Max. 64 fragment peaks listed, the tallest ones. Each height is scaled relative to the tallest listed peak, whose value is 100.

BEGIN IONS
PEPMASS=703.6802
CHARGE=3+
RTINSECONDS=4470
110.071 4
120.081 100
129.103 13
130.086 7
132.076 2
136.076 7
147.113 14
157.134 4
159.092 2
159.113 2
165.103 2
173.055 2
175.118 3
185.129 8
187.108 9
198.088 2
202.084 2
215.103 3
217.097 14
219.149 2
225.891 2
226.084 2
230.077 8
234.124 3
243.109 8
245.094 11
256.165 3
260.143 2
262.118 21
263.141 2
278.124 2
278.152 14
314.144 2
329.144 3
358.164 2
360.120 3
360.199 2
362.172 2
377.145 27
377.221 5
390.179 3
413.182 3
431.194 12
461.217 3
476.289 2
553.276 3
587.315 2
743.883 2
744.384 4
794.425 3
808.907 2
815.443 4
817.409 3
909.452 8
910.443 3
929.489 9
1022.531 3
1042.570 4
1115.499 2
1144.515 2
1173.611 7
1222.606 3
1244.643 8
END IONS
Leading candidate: FNDVFNQAMINHTTVVMK
Confidence: confident
Other candidates: n/a
Modifications: none | Monoisotopic mass: 2108.0183 Da | Matched intensity: 74% | Bond coverage: 13 of 17 | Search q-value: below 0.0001 | Neutral mass: 2108.019 Da | Order not fixed by the main ion series: F1-N2, N6-Q7, H12-T14
Fragment annotation: 110.071 -> imm(H), 120.081 -> imm(F), 129.103 -> y(1)-H2O, 130.086 -> y(1)-NH3, 147.113 -> y(1), 187.108 -> internal-DV-CO, 215.103 -> internal-DV, 230.077 -> internal-ND, 234.124 -> a(2), 243.109 -> internal-NQ, 245.094 -> b(2)-NH3, 260.143 -> y(2)-H2O, 262.118 -> b(2), 278.152 -> y(2), 314.144 -> internal-NQA, 329.144 -> internal-NDV, 360.120 -> b(3)-NH3, 360.199 -> y(3)-NH3, 362.172 -> internal-DVF, 377.145 -> b(3), 377.221 -> y(3), 390.179 -> internal-FNQ, 461.217 -> internal-FNQA, 476.289 -> y(4), 587.315 -> y(10)^2, 743.883 -> y(13)^2, 744.384 -> y(13)^2+i, 808.907 -> y(14)-NH3^2, 815.443 -> y(7), 817.409 -> y(14)^2, 929.489 -> y(8), 1042.570 -> y(9), 1173.611 -> y(10), 1244.643 -> y(11)

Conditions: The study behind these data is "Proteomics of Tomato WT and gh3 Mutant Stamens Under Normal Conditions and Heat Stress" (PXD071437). Sample source (organism): Solanum lycopersicum. Experimental condition: strain: Micro-Tom; material: stamens from 10 mm floral buds. Protease used: trypsin. The instrument in this experiment was Q Exactive.